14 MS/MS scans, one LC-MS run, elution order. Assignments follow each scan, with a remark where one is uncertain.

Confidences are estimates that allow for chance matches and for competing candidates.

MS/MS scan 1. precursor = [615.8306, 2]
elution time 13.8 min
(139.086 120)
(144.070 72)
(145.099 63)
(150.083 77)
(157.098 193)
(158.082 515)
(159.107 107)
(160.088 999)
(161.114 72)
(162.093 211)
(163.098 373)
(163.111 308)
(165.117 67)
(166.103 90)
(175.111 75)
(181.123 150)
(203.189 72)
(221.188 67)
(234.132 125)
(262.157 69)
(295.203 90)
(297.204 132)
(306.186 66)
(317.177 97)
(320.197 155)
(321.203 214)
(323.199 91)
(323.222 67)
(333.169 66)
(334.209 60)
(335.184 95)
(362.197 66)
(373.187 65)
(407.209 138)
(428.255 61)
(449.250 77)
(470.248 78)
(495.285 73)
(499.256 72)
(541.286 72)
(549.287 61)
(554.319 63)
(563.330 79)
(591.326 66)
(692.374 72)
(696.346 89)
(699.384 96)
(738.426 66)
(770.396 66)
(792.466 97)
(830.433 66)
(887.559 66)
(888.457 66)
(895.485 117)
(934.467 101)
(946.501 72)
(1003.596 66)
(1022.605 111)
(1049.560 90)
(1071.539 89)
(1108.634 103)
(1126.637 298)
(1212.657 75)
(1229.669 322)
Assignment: none found

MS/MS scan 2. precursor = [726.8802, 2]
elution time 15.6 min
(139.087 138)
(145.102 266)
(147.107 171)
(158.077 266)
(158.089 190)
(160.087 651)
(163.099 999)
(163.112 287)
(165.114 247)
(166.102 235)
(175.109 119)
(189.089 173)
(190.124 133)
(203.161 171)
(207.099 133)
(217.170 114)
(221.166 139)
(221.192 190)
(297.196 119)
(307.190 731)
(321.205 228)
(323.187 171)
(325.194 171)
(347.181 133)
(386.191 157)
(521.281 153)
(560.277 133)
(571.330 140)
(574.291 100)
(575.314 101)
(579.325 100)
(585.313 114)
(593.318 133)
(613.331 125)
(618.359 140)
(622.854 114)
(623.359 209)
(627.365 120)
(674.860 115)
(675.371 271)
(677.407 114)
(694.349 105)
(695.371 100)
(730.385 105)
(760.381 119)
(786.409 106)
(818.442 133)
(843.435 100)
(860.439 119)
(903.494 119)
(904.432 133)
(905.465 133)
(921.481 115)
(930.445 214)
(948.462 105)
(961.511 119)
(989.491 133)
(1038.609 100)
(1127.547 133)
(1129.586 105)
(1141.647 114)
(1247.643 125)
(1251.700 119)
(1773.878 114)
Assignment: no reliable match

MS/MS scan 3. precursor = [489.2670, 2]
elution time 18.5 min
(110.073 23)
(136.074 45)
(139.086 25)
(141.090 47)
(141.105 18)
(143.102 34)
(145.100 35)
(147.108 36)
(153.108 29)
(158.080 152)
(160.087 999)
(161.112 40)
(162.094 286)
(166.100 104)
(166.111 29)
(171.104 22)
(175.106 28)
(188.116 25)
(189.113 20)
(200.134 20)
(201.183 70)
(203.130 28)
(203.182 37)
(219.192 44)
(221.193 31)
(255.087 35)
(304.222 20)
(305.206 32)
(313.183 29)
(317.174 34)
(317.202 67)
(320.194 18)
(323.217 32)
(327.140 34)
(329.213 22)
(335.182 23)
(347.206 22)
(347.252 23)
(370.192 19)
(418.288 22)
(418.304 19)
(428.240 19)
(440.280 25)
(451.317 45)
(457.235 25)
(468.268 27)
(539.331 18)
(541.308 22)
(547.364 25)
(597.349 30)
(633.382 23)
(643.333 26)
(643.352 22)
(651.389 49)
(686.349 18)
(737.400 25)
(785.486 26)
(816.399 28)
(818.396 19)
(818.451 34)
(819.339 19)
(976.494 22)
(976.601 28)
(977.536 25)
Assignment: not identified

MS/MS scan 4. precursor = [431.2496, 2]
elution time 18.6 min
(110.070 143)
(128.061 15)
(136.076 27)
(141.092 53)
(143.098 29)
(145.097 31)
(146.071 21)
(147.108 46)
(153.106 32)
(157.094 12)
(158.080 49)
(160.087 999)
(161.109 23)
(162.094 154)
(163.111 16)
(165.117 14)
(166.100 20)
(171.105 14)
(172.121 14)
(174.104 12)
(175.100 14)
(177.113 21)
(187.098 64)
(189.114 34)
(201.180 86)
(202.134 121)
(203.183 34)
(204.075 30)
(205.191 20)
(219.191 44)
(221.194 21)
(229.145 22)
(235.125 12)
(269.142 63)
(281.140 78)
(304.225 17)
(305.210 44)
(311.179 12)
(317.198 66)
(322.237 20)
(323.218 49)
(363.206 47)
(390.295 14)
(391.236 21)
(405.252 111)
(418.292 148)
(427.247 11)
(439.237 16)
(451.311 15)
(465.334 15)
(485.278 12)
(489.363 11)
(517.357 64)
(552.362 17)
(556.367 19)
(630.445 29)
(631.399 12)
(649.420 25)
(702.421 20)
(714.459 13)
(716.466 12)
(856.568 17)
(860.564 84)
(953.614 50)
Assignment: not identified

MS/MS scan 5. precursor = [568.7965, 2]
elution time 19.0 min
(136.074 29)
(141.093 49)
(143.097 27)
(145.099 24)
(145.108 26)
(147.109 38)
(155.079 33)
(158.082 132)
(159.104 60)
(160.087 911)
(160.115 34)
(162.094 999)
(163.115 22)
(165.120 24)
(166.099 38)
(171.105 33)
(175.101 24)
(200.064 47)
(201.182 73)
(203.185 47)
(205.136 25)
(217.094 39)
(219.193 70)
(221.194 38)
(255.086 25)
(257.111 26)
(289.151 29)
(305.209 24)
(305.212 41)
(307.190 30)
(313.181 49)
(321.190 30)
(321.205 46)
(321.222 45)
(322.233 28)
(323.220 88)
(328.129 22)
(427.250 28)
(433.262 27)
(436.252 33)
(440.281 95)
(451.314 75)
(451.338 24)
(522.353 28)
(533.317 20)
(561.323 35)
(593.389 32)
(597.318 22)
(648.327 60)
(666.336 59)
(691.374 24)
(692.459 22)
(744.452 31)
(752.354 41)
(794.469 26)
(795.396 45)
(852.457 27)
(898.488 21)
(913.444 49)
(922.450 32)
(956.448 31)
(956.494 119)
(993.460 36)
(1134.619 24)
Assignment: unknown

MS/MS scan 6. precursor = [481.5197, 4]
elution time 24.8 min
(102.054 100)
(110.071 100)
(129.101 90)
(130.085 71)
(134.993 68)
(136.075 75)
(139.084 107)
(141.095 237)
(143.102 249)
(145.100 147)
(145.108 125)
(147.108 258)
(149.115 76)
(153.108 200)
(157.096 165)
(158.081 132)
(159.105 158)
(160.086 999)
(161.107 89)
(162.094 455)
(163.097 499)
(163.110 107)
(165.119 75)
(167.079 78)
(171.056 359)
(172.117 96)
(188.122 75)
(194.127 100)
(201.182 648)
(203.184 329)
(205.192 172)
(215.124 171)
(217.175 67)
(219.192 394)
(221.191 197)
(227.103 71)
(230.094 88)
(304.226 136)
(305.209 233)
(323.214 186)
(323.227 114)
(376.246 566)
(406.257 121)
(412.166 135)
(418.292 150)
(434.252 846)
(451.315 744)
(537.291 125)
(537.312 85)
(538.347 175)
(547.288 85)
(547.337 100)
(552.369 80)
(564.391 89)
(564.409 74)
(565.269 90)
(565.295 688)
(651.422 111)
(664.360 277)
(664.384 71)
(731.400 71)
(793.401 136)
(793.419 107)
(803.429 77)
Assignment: no peptide assigned

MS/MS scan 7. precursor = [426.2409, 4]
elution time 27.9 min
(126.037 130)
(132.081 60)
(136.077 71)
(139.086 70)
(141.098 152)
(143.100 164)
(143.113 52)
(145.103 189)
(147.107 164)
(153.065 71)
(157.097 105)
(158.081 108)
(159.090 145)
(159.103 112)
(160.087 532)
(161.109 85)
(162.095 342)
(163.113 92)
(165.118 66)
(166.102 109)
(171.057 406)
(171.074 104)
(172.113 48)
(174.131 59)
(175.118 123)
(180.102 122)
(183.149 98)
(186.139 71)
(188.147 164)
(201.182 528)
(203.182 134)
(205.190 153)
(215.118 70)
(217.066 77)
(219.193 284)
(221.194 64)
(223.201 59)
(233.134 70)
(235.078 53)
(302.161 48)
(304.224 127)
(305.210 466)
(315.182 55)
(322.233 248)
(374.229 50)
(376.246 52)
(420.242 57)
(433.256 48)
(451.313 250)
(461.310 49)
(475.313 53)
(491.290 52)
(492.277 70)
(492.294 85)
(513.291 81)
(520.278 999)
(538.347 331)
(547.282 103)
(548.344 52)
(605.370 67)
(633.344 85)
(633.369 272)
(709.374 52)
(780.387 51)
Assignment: unassigned

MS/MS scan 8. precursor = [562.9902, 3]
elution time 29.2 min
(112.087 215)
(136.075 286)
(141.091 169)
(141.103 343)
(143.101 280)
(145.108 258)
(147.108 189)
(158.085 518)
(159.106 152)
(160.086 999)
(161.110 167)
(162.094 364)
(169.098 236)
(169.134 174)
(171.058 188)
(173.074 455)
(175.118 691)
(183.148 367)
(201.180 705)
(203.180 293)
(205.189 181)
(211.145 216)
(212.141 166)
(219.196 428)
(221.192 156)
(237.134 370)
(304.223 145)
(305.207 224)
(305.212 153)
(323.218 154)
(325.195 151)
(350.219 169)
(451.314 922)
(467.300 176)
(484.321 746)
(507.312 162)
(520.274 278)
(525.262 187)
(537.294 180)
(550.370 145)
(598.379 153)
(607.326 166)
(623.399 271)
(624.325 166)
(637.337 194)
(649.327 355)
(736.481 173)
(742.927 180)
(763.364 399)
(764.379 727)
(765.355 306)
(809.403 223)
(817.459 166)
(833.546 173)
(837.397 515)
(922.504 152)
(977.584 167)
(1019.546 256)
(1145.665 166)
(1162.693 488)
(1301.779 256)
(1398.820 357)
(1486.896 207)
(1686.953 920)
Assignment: no confident match

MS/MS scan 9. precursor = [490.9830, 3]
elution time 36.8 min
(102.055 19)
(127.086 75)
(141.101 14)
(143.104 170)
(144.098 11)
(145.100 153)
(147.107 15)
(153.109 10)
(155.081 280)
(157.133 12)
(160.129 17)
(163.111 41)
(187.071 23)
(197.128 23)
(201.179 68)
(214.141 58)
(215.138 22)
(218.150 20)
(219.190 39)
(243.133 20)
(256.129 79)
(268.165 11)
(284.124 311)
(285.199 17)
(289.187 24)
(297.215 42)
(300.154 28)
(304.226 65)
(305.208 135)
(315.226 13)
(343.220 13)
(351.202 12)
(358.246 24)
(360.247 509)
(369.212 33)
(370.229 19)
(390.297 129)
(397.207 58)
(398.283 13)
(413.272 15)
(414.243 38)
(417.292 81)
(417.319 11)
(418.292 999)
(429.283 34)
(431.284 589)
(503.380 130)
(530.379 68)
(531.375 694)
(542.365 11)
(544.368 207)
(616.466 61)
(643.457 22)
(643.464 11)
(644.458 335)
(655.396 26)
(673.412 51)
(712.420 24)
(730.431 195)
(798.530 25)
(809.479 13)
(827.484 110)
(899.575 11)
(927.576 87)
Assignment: unidentified

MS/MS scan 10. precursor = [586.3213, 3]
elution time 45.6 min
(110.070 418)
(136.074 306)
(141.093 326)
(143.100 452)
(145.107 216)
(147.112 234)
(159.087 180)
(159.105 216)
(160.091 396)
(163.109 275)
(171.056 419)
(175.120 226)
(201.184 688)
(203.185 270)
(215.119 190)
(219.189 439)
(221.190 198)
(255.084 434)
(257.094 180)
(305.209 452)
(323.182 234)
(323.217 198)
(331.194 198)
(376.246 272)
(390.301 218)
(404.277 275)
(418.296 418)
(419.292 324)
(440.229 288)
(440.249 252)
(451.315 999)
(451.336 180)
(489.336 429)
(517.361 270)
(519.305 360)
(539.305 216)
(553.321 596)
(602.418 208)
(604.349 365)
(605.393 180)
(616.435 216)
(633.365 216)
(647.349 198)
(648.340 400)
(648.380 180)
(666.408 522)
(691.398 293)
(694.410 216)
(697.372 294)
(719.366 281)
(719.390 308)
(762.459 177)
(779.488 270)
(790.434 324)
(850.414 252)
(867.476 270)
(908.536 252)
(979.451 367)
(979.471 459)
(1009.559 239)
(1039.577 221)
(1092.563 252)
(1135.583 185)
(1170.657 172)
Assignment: [iTRAQ8plex]-IASDGSQEDVK[iTRAQ8plex]
Assignment confidence: low, 55%
Matched peaks: 451.315 (y1), 489.336 (b2), 418.296 (b1), 691.398 (b4), 1092.563 (b8), 1009.559 (y6), 390.301 (a1), 648.380 (y3-NH3)

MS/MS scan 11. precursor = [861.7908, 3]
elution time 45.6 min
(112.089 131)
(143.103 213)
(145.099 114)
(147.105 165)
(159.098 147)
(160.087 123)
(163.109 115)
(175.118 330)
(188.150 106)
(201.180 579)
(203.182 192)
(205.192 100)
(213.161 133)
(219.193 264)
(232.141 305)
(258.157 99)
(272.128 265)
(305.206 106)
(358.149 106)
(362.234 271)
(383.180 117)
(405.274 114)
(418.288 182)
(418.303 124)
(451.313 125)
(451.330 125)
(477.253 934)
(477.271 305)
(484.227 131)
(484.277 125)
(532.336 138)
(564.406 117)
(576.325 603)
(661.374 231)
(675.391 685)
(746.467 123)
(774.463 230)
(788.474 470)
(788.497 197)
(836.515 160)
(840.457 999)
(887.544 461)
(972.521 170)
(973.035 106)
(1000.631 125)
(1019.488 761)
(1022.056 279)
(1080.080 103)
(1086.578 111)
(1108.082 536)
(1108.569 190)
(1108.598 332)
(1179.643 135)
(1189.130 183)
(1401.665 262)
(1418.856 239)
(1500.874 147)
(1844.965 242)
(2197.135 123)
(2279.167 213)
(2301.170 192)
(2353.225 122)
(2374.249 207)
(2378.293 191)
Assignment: [iTRAQ8plex]-GDVVIVLTGWRPGSGFTNTM[Oxidation]R
Assignment confidence: fairly high, 90%
Precursor mass error: -2.9 ppm
Matched peaks: 840.457 (prec-CH4SO^3), 477.253 (b2), 1019.488 (y10-CH4SO), 675.391 (b4), 576.325 (b3), 788.474 (b5), 887.544 (b6), 175.118 (y1), 362.234 (b1), 1844.965 (y17-CH4SO), 1500.874 (b11), 1000.631 (b7)

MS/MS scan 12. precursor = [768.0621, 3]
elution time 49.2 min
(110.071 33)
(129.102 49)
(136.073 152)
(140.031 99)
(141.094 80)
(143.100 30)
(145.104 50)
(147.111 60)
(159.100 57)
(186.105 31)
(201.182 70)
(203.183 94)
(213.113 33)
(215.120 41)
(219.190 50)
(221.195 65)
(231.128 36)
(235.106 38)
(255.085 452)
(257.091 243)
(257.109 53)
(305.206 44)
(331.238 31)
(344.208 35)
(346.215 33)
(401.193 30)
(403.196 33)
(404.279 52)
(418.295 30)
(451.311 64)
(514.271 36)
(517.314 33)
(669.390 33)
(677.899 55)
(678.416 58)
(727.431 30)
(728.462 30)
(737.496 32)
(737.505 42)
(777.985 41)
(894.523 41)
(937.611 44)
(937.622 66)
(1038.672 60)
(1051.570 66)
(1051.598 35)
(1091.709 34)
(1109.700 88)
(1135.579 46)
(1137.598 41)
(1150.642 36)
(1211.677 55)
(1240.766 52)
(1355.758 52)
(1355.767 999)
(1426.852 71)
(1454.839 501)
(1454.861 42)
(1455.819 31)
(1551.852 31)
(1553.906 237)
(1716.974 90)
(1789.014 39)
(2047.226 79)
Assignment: unassigned

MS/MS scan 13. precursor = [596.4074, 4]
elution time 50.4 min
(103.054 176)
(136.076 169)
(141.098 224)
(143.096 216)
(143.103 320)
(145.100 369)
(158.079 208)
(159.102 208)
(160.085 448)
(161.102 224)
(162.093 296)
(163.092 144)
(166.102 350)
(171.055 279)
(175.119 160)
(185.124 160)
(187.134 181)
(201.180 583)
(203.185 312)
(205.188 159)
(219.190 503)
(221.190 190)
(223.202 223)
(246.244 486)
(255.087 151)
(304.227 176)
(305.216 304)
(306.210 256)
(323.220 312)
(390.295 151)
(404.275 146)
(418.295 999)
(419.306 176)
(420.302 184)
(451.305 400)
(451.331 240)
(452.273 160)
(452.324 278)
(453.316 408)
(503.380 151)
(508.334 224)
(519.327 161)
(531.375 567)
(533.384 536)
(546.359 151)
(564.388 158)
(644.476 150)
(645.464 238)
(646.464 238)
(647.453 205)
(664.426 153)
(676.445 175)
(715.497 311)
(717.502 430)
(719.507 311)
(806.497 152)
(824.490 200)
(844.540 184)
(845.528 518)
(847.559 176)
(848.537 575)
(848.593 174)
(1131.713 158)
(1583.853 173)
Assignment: no peptide assigned

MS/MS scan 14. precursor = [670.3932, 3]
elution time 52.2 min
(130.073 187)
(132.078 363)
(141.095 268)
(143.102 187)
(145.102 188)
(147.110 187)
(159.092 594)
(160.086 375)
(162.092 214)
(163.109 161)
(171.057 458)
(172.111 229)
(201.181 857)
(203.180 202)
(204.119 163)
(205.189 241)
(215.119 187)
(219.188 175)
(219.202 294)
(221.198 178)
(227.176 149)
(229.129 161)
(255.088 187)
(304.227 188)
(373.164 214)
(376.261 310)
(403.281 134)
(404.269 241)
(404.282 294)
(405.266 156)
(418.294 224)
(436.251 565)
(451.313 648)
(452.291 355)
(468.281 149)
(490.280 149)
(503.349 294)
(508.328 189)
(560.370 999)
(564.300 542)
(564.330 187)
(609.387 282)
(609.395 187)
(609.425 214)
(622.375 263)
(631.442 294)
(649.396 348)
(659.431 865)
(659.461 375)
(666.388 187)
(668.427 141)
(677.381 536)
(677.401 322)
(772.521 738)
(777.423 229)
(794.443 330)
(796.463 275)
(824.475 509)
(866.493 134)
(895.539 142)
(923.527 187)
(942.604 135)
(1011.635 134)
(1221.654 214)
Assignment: unidentified

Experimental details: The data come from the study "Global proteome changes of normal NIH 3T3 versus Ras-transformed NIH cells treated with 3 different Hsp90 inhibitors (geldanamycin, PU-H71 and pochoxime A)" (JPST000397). This one is from Mus musculus. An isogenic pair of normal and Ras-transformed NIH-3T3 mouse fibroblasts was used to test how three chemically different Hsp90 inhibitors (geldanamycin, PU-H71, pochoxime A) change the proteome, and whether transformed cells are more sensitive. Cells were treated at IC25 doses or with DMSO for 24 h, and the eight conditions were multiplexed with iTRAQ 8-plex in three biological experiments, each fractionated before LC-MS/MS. Cell pellets after 24 h inhibitor or DMSO treatment; tryptic digestion, iTRAQ 8-plex labelling, peptide fractionation, LC-MS/MS on TripleTOF 5600, quantification with ProteinPilot. Conditions of this sample: material: cultured fibroblast cells; time: 24 h treatment; medium: DMEM with 10% fetal bovine serum; mixed in run: normal NIH-3T3 and Ras-transformed NIH-3T3 cells treated with vehicle (DMSO), geldanamycin, PU-H71 or pochoxime A. The enzyme used for digestion was trypsin. Instrument of acquisition: TripleTOF 5600.